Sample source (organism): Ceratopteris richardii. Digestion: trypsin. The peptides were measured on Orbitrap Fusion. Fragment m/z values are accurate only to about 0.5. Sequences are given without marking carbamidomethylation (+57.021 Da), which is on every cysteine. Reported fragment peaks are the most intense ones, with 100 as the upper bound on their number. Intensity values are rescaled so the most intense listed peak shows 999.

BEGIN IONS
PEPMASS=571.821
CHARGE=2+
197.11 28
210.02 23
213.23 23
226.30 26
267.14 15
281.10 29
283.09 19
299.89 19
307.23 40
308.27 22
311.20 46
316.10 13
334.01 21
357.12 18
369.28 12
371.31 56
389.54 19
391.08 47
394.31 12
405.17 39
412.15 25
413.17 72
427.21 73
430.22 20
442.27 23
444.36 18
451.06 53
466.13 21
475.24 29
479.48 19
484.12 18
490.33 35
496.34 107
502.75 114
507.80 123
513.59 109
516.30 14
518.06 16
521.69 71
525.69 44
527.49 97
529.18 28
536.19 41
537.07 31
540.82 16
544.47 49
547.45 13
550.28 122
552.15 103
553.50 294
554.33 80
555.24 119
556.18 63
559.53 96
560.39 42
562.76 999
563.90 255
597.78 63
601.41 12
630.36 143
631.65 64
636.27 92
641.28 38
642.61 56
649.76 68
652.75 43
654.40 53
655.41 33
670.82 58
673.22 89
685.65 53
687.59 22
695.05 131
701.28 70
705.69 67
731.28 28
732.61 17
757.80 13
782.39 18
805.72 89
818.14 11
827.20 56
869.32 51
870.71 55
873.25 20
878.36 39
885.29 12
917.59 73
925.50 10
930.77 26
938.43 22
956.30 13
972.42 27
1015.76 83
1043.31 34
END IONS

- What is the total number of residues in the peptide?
  11 residues long.

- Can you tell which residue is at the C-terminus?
  Arginine [R].

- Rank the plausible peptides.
  KPVSTAPGMVR
Confidence: 0.99

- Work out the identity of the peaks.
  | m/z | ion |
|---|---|
| 559.53 | y5 |
| 630.36 | y6 |
| 917.59 | y9 |
| 507.80 | y10²⁺ |
| 226.30 | b2 |
| 513.59 | b5 |
| 496.34 | b5-NH3 |
| 562.76 | parent-H2O²⁺ |
| 560.39 | y5+i |

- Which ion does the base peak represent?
  The signal at m/z 562.76 corresponds to parent-H2O²⁺, namely the whole peptide after loss of water.

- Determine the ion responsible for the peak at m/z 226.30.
  Peak at m/z 226.30, assigned b2: the first 2 residues (KP), charge 1+.

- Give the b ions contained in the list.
  b2 and b5.